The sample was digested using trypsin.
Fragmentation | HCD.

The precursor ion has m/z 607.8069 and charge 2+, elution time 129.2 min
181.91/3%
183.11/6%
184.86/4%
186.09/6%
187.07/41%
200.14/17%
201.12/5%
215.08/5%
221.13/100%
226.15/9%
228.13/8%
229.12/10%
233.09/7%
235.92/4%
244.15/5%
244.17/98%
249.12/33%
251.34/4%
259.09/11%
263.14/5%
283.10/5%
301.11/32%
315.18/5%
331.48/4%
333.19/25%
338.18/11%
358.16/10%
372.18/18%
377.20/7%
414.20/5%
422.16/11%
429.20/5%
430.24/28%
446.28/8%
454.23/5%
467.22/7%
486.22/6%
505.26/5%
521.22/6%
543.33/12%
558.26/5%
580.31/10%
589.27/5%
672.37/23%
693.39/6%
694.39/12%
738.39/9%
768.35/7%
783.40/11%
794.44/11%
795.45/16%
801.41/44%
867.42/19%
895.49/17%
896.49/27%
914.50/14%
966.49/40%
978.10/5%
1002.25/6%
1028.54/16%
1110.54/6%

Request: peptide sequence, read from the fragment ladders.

Converting the precursor at m/z 607.8069 (2+) to neutral mass gives 1213.599 Da.

From a start of water plus a proton (19.018), the y ions read from the C-terminal end:
y2 244.17: +225.15 = a mass that would fit K + P
y3 430.24: +186.07 = W
y4 543.33: +113.09 = L/I
y5 672.37: +129.04 = E
y6 801.41: +129.04 = E
y7 914.50: +113.09 = L/I
y8 1028.54: +114.04 = N
MH+ - last y ion: 186.07 = a mass that would fit W, or A + D, or E + G

The b-ion series, read from the N-terminus, with a start of 1.007 (one proton):
b(n) 187.07: +186.06 = a mass that would fit W, or A + D, or E + G
b(n) 301.11: +114.04 = N
b(n) 414.20: +113.09 = L/I

So far the sequence reads <gap 186.06>NLEELW<gap 225.15>, with masses in place of the unread parts. I and L are not distinguished.

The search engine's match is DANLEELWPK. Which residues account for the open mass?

186.06 Da is DA, whose residues add up to 186.064.
225.15 Da is PK, whose residues add up to 225.148.
Peptide mass: 1213.598 Da (calculated).

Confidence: very strong
Identified fragments:
mz,ion
244.17,y2
430.24,y3
543.33,y4
672.37,y5
801.41,y6
914.50,y7
1028.54,y8
187.07,b2
301.11,b3
414.20,b4
226.15,y2-18
783.40,y6-18
896.49,y7-18
283.10,b3-18
186.09,internal-AN
200.14,internal-NL-28
228.13,internal-NL
259.09,internal-EE
372.18,internal-LEE
486.22,internal-NLEE
558.26,internal-EELW
Looks chimeric with: DAMTTLLEYR, charge 2, m/z 606.80; its peaks: y2 338.18, y3 467.22, y4 580.31, y5 693.39, y6 794.44, y7 895.49